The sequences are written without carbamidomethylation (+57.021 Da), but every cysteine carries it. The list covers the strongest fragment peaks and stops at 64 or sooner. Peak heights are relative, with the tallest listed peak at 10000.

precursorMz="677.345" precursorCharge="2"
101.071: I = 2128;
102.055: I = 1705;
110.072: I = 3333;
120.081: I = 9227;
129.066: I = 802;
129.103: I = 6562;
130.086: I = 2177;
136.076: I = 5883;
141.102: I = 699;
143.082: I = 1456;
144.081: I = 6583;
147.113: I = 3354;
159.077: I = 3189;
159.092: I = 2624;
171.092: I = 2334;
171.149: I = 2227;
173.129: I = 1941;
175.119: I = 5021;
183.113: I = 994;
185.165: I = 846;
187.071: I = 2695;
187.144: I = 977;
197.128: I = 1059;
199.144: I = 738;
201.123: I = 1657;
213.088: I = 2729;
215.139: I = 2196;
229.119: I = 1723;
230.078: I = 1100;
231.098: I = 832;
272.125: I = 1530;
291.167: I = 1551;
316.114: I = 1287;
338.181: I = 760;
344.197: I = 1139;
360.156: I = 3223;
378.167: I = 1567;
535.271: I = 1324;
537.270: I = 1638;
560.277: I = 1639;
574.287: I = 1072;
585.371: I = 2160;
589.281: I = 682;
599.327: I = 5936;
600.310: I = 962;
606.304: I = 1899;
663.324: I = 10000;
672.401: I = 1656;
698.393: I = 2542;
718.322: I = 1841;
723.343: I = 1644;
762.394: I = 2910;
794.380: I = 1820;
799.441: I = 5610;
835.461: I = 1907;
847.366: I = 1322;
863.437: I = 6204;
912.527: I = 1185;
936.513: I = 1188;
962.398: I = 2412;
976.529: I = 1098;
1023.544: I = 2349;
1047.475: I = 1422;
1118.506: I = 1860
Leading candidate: ETFLTVGAAAM[+15.9949]AR, 0.99
Modified residues: oxidation on M11
Protein match: Short-chain dehydrogenase, putative (Tb05.30H13.140, Q57VE2)
Position in protein: 245-257
Protein's organism: Trypanosoma brucei
Stretches of unproven order: E1-T2, A9-A12
Assignments: 175.119 = y1 +R, 535.271 = y5, 606.304 = y6 +A, 663.324 = y7 +G, 762.394 = y8 +V, 863.437 = y9 +T, 976.529 = y10 +L, 231.098 = b2 +ET, 378.167 = b3 +F, 589.281 = y6-NH3, 599.327 = y7-CH4SO, 698.393 = y8-CH4SO, 799.441 = y9-CH4SO, 912.527 = y10-CH4SO, 213.088 = b2-H2O, 360.156 = b3-H2O, 574.287 = b5-H2O, 102.055 = a1, 120.081 = immonium F

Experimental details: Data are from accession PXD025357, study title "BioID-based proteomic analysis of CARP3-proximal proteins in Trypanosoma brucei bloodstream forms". The sample originates from Trypanosoma brucei. Sample details: material: cells; time: bloodstream form. Proteins were subjected to digestion with trypsin. The instrument in this experiment was Q Exactive. Fragments with a clear isotope pattern were recalculated as singly charged ions.